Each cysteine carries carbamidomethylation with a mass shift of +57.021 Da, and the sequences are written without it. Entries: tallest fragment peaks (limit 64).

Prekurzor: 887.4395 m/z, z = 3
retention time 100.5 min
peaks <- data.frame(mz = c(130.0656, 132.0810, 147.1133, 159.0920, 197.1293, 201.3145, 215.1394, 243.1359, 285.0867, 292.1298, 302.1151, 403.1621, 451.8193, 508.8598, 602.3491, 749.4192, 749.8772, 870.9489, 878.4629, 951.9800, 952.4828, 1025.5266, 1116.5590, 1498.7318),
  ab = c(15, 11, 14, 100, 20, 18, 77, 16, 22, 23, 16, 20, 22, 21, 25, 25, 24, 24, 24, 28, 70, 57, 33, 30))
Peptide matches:
1) ELWDTLYQLETDKFEFGEK(fo)LK, toss-up, 40%
Measured neutral mass: 2659.297 Da
Fragment annotation:
147.1133	y1
159.0920	immonium W
215.1394	a2
243.1359	b2
292.1298	internal YQ
302.1151	internal WD
403.1621	internal WDT
602.3491	y5
749.4192	y6
749.8772	y12²⁺
878.4629	y7
951.9800	y15²⁺
1025.5266	y8
1116.5590	y18²⁺
1498.7318	y12

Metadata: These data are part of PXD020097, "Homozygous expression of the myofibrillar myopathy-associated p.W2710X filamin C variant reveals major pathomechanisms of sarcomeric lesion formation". The analysed material came from Mus musculus. Conditions of this sample: material: soleus muscle fiber sarcoplasm, laser-microdissected; extract: tryptic digest. Protease used: trypsin. The mass spectrometer was Q Exactive.